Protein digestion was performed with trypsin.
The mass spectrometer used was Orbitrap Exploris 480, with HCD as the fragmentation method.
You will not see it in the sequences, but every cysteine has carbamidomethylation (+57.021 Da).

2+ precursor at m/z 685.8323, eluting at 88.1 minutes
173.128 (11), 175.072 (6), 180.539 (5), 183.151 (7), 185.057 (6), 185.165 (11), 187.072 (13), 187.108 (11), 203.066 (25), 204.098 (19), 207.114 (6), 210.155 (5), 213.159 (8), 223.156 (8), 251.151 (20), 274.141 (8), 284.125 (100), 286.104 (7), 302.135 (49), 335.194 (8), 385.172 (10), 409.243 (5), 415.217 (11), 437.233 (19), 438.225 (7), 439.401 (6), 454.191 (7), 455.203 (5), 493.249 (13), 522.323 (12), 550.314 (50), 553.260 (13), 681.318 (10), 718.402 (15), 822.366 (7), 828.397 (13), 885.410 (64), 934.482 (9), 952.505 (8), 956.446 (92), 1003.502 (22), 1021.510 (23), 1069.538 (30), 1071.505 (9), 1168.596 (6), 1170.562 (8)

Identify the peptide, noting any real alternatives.
DSVIAGFQW[+31.9898]STK (probable, 90%)

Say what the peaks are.
y3 (335.194) | y4 (553.260) | y5 (681.318) | y6 (828.397) | y7 (885.410) | y8 (956.446) | y9 (1069.538) | y10 (1168.596) | b2 (203.066) | b3 (302.135) | b4 (415.217) | b2-18 (185.057) | b3-18 (284.125) | a2 (175.072) | a3 (274.141) | internal VI-28 (185.165) | internal SV (187.108) | internal VI (213.159)

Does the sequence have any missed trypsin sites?
Count: 0.

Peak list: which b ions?
b2, b3 and b4.

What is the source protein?
Tr-type G domain-containing protein (RvY_14515-1, A0A1D1VVE8, Ramazzottius varieornatus), residues 665 to 676; it is shared, with other genes numbering 1.

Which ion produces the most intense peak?
It is b3-18 at m/z 284.125: the first 3 residues (DSV), charge 1+ after loss of water.